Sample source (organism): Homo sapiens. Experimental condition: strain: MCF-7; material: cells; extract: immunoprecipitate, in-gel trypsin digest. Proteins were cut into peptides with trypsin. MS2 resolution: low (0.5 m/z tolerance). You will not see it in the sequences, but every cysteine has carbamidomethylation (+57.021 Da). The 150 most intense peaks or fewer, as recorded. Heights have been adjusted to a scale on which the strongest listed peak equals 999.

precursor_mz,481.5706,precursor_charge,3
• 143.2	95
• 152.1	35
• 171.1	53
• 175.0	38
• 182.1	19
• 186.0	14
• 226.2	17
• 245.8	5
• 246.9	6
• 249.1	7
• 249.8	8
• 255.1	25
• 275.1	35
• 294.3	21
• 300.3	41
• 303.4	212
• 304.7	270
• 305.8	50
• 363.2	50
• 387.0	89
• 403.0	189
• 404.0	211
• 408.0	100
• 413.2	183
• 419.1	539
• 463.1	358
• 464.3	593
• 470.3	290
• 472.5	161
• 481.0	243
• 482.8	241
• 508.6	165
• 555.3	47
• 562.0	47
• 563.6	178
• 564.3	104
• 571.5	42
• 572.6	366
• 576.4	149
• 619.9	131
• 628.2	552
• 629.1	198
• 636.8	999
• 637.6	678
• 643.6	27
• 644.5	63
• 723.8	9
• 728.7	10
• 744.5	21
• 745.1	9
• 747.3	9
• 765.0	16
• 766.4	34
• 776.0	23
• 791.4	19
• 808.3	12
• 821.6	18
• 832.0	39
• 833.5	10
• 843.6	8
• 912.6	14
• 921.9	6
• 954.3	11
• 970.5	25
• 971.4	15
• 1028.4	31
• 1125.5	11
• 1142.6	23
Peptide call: GIEQSHNTSADKR
Reliability: 0.99
Molecular formula: C57H95N21O23
Calculated monoisotopic mass: 1441.6910 Da
Error: -0.7 ppm
Intensity explained: 43%
Bond coverage: 9 of 12
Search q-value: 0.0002
Protein's organism: Homo sapiens
Order not shown by the fragments: G1-I2, S9-D11
Explained peaks: 636.8 y11^2, 464.3 y8^2, 419.1 y11-H2O^3, 572.6 y10^2, 303.4 y2, 563.6 y10-H2O^2 or y10-NH3^2, 508.6 y9^2, 576.4 y5, 143.2 a2, 171.1 b2, 562.0 b11-H2O^2, 300.3 b3, 175.0 y1, 152.1 y2^2, 766.4 b7, 791.4 y7